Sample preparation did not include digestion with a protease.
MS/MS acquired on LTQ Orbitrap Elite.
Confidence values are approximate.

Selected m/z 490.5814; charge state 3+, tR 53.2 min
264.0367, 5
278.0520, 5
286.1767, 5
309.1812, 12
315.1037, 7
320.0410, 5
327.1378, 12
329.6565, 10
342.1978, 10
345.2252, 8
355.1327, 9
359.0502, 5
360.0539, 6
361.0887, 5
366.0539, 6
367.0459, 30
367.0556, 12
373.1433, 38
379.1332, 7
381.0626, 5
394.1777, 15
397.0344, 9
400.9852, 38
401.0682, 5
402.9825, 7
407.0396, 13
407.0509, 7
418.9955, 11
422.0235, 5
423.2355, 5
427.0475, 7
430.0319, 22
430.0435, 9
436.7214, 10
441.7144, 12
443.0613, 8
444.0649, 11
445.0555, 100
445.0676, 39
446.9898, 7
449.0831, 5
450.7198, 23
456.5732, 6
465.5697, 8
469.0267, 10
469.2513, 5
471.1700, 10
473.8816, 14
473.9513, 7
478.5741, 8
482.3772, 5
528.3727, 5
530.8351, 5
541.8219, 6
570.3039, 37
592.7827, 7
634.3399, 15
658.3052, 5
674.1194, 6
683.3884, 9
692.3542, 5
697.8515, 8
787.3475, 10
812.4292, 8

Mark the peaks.
286.1767: y3 | 423.2355: y4 | 570.3039: y5 | 683.3884: y6 | 342.1978: y6^2+ | 812.4292: y7 | 634.3399: y11^2+ | 658.3052: b6 | 329.6565: b6^2+ | 787.3475: b7 | 394.1777: b7^2+ | 450.7198: b8^2+ | 592.7827: b10^2+ | 697.8515: b12^2+ | 441.7144: b8-H2O^2+

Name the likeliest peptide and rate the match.
SDKTPEELFHPLG
Probability: 0.99

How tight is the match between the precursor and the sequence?
Error +1.7 ppm vs. calculated m/z 490.5805.

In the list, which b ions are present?
b6, b7, b8, b10 and b12.

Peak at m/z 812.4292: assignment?
The peak at m/z 812.4292 comes from y7, that is, the last 7 residues (ELFHPLG), charge 1+.